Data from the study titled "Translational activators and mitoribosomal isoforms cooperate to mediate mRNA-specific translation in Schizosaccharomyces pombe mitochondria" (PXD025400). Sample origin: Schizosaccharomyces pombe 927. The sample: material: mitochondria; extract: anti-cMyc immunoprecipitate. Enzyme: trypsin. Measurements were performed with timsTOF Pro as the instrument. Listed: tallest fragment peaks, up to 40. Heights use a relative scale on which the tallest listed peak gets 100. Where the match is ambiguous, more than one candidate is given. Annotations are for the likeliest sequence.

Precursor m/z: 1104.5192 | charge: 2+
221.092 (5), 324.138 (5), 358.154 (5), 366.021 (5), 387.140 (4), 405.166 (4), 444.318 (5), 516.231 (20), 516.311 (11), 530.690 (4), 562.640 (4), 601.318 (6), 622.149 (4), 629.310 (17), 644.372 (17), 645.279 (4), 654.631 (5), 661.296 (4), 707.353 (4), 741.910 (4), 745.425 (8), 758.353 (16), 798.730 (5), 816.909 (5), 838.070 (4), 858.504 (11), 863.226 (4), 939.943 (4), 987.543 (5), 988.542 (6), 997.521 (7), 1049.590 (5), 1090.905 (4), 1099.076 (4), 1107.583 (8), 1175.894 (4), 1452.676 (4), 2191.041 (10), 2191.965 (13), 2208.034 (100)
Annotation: y4+ 516.311 | y5+ 644.372 | y6+ 745.425 | y7+ 858.504 | y8+ 987.543 | y16++ 939.943 | b5+ 516.231 | b6+ 629.310 | b7+ 758.353 | a6+ 601.318 | p+ 2208.034 | y8+ 13C 988.542
Matches:
#1 SEIDAIEC(+57.02)DTSELTQDLLR (0.99)
Monoisotopic mass: 2207.0264 Da; Precursor mass error: -1.1 ppm; Share of listed intensity explained: 62%; Bond coverage: 9 of 18; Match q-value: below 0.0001; Source protein: Nucleolar protein 56 (nop56, O94514); Taxon: Schizosaccharomyces pombe; Order not fixed by the main ion series: S1-I3, D4-A5, C8-S11, D16-R19